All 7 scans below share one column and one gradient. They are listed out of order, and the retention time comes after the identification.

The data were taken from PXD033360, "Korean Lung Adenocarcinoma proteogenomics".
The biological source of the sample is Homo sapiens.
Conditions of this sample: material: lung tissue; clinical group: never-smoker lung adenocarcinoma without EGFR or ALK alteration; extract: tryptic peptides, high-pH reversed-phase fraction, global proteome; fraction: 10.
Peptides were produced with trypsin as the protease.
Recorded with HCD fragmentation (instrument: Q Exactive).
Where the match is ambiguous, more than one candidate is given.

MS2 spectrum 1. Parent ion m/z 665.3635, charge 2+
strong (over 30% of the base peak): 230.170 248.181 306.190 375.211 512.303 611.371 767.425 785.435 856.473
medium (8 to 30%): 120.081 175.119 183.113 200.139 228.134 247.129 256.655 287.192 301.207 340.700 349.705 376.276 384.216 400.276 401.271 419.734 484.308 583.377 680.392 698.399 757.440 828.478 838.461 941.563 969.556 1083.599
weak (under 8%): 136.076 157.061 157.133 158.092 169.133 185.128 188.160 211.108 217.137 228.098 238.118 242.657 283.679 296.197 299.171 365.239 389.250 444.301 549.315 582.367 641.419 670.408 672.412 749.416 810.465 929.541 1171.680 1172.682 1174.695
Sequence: [TMT6plex]-GPQVSSALNLD - 99%
Fragment matches: 157.13 AL-CO internal; 185.13 AL internal; 200.14 QV-CO internal; 228.13 QV internal; 230.17 cleaved tag; 247.13 y2; 287.19 b1; 299.17 ALN internal; 484.31 a3; 512.30 b3; 583.38 a4; 611.37 b4; 670.41 a5; 680.39 b5-H2O; 698.40 b5; 757.44 a6; 767.43 b6-H2O; 785.44 b6; 828.48 a7; 838.46 b7-H2O; 856.47 b7; 941.56 a8; 969.56 b8; 1083.60 b9
Elution time: 150.6 minutes

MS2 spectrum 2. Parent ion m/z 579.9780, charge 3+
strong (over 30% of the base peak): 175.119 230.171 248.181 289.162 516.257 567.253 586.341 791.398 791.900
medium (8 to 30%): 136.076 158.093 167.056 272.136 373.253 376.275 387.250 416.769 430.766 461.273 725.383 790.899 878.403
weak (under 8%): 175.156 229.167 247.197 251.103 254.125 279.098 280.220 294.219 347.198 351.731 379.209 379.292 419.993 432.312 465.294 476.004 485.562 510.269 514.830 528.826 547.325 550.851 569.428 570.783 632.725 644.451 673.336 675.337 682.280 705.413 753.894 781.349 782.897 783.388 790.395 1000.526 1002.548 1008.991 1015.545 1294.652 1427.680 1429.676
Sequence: [TMT6plex]-K[TMT6plex]GESPVDYDGGR - 99%
Fragment matches: 136.08 imm. Y; 158.09 y1-NH3; 175.12 y1; 230.17 cleaved tag; 251.10 DY-CO internal; 272.14 y3-NH3; 279.10 DY internal; 289.16 y3; 294.22 b1++; 387.25 b3++; 430.77 b4++; 528.83 b6++; 567.25 y5; 586.34 b7++; 644.45 b2; 682.28 y6; 725.38 b9++; 753.89 b10++; 781.35 y7; 878.40 y8
Elution time: 97.3 minutes

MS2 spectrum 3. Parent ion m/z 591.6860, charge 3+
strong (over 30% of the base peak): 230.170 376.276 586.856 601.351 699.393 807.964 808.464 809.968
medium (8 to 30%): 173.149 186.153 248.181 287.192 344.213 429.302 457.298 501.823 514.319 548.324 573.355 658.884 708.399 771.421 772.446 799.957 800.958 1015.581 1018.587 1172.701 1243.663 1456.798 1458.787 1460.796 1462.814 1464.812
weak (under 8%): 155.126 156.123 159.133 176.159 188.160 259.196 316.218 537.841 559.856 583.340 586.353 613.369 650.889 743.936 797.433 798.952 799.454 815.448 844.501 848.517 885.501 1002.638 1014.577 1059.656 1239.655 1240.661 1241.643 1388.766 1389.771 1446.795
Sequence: [TMT6plex]-GGLGSP[Oxidation]GPK[TMT6plex]GDK[TMT6plex] - 90%
Fragment matches: 230.17 cleaved tag; 259.20 a1; 287.19 b1; 316.22 a2; 344.21 b2; 376.28 y1; 429.30 a3; 457.30 b3; 501.82 y5++; 514.32 b4; 548.32 y3; 573.36 a5; 583.34 b5-H2O; 586.86 y7++; 601.35 b5; 613.37 b9++; 658.88 y9++; 699.39 b11++; 743.94 y11++; 771.42 b7; 797.43 P[Oxidation]GPK[TMT6plex]GD internal; 1002.64 y5; 1059.66 y6; 1172.70 y7
Elution time: 93.9 minutes

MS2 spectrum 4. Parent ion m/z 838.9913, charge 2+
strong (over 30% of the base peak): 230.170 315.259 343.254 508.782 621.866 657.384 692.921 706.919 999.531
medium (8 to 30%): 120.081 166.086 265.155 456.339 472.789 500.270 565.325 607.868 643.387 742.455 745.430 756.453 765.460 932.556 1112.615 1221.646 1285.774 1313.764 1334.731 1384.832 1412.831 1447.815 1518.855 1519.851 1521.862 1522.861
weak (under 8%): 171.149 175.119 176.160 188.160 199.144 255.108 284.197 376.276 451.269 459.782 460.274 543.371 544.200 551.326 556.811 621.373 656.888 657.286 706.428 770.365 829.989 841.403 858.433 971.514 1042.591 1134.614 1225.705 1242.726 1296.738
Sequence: [TMT6plex]-IISSDRDLLAVVF - 99%
Fragment matches: 120.08 imm. F; 166.09 y1; 171.15 VV-CO internal; 199.14 VV internal; 230.17 cleaved tag; 265.16 y2; 284.20 LAV internal; 315.26 a1; 343.25 b1; 451.27 b6++; 456.34 b2; 500.27 b7-NH3++; 508.78 b7++; 543.37 b3; 556.81 b8-NH3++; 565.33 b8++; 621.87 b9++; 657.38 b10++; 706.92 b11++; 745.43 b5; 756.45 b12++; 829.99 parent-H2O++; 932.56 y8; 999.53 b7-NH3; 1112.62 b8-NH3; 1134.61 y10; 1221.65 y11; 1225.71 b9-NH3; 1242.73 b9; 1285.77 a10; 1296.74 b10-NH3; 1313.76 b10; 1334.73 y12; 1384.83 a11; 1412.83 b11
Elution time: 177.9 minutes

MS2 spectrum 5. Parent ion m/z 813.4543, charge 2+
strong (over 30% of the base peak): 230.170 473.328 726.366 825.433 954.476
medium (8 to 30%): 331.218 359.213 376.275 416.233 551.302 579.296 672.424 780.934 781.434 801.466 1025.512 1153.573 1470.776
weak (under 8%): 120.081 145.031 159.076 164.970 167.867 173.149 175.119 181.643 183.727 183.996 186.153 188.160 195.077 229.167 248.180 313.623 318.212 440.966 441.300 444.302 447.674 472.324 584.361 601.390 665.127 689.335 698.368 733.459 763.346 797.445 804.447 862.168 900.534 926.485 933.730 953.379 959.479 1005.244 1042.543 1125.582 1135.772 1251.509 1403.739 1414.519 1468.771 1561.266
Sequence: [TMT6plex]-Q[Deamidated]GYFVEAQPK[TMT6plex] - 99%
Fragment matches: 120.08 imm. F; 230.17 cleaved tag; 331.22 a1; 359.21 b1; 376.28 y1; 416.23 b2; 473.33 y2; 551.30 a3; 579.30 b3; 584.36 y3-NH3; 601.39 y3; 672.42 y4; 698.37 a4; 726.37 b4; 801.47 y5; 804.45 parent-H2O++; 825.43 b5; 900.53 y6; 926.49 a6; 954.48 b6; 1025.51 b7; 1125.58 a8; 1153.57 b8
Elution time: 133.3 minutes

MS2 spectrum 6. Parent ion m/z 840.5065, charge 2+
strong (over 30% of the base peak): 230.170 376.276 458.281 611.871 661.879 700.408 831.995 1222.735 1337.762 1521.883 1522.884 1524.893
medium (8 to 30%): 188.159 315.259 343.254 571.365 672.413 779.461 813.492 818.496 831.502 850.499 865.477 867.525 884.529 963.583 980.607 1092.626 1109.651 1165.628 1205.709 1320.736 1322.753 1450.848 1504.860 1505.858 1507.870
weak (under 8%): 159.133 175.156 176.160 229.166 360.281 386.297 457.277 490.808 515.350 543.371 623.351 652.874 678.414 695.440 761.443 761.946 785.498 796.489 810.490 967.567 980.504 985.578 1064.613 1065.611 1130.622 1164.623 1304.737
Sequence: [TMT6plex]-LDIEIATYRK[TMT6plex] - 99%
Fragment matches: 230.17 cleaved tag; 315.26 a1; 343.25 b1; 376.28 y1; 458.28 b2; 490.81 y6++; 515.35 y2-NH3; 543.37 a3; 571.37 b3; 611.87 y8++; 652.87 b9++; 672.41 a4; 678.41 y3-NH3; 695.44 y3; 700.41 b4; 779.46 y4-NH3; 785.50 a5; 796.49 y4; 813.49 b5; 831.50 parent-H2O++; 832.00 parent-NH3++; 850.50 y5-NH3; 867.53 y5; 884.53 b6; 963.58 y6-NH3; 967.57 b7-H2O; 980.61 y6; 985.58 b7; 1092.63 y7-NH3; 1109.65 y7; 1130.62 b8-H2O; 1205.71 y8-NH3; 1222.74 y8; 1304.74 b9; 1320.74 y9-NH3; 1337.76 y9
Elution time: 144.7 minutes

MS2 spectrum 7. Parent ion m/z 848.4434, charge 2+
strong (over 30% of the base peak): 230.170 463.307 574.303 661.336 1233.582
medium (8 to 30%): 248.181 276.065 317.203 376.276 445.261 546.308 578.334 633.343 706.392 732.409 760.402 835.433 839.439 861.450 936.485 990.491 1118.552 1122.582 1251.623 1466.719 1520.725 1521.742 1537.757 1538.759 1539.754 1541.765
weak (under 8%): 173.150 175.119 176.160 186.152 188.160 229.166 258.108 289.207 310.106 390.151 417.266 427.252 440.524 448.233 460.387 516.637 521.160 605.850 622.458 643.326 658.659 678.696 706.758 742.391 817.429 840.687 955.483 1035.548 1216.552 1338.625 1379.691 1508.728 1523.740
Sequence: [TMT6plex]-SQESVTEQDSK[TMT6plex] - 99%
Fragment matches: 230.17 cleaved tag; 258.11 QE internal; 289.21 a1; 317.20 b1; 376.28 y1; 417.27 a2; 427.25 b2-H2O; 445.26 b2; 463.31 y2; 546.31 a3; 574.30 b3; 578.33 y3; 633.34 a4; 643.33 b4-H2O; 661.34 b4; 706.39 y4; 732.41 a5; 742.39 b5-H2O; 760.40 b5; 817.43 y5-H2O; 835.43 y5; 839.44 parent-H2O++; 861.45 b6; 936.49 y6; 990.49 b7; 1035.55 y7; 1118.55 b8; 1122.58 y8; 1216.55 b9-NH3; 1233.58 b9; 1251.62 y9; 1379.69 y10
Elution time: 90.3 minutes